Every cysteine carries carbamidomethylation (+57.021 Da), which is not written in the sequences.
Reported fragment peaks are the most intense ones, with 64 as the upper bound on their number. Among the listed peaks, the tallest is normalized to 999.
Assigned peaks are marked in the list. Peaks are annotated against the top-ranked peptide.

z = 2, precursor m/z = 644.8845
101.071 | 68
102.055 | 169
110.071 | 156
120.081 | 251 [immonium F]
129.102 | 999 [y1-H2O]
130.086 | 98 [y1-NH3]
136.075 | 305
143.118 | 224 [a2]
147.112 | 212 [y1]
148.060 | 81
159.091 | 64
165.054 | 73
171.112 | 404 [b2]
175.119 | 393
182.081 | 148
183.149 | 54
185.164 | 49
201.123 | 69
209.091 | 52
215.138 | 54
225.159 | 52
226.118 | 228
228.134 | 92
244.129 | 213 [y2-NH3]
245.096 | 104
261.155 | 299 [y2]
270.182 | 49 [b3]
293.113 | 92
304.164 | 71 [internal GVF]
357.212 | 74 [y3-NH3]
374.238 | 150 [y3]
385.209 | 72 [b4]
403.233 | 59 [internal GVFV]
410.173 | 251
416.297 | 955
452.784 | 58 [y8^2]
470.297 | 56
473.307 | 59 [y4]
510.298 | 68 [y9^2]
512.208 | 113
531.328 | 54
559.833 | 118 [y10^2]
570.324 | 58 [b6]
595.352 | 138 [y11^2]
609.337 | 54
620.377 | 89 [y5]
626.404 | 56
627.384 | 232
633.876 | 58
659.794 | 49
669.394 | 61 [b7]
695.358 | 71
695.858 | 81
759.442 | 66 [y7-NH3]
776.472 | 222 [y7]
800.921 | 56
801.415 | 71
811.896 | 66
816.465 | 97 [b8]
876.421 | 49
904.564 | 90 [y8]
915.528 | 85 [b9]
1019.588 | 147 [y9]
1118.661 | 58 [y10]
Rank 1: VAVDKGVFVLNK, probability 99%
Calculated mass: 1287.7551 Da
Precursor mass error: -0.5 ppm
Share of listed intensity explained: 50%
Cleavages seen: 11 of 11
Species: Homo sapiens
Observed mass: 1287.754 Da
Residues whose order the peaks leave open: none

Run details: Sample organism: Homo sapiens. Experimental condition: material: ejaculated spermatozoa. Fragmentation mode: HCD.